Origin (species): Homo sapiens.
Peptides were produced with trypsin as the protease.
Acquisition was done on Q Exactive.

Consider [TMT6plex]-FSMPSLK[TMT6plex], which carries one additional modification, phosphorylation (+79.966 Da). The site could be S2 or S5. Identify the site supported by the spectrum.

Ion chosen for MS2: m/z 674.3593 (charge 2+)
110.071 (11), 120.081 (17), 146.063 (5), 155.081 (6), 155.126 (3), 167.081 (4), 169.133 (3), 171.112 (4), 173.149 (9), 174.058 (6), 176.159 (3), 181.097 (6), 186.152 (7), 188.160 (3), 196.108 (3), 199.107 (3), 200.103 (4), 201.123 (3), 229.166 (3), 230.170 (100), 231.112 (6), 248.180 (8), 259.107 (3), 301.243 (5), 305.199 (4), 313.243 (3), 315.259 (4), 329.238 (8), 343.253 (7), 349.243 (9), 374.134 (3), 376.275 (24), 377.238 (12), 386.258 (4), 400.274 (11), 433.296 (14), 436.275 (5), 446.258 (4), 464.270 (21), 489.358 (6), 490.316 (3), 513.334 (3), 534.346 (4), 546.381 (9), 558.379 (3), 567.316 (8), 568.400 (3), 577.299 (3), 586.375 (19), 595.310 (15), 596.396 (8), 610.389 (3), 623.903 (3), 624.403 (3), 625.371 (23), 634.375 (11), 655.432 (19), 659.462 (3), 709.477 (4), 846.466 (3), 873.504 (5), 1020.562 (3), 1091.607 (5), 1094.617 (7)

The peptide is [TMT6plex]-FSMPS[Phospho]LK[TMT6plex], with the modification on S5. There is a fit between b2 at 464.270 and b3 at 595.310 and S5, and none between b2 at 464.270 and b3 at 595.310 and S2.

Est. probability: 99%
Peaks accounted for:
  230.170 whole tag
  376.275 y1
  625.371 p-H3PO4^2
  464.270 b2
  655.432 y4-H3PO4
  120.081 Imm-F
  595.310 b3
  377.238 b1
  349.243 a1
  567.316 a3
  489.358 y2
  436.275 a2
  873.504 y6-H3PO4
  446.258 b2-H2O
  577.299 b3-H2O
  558.379 y3-H3PO4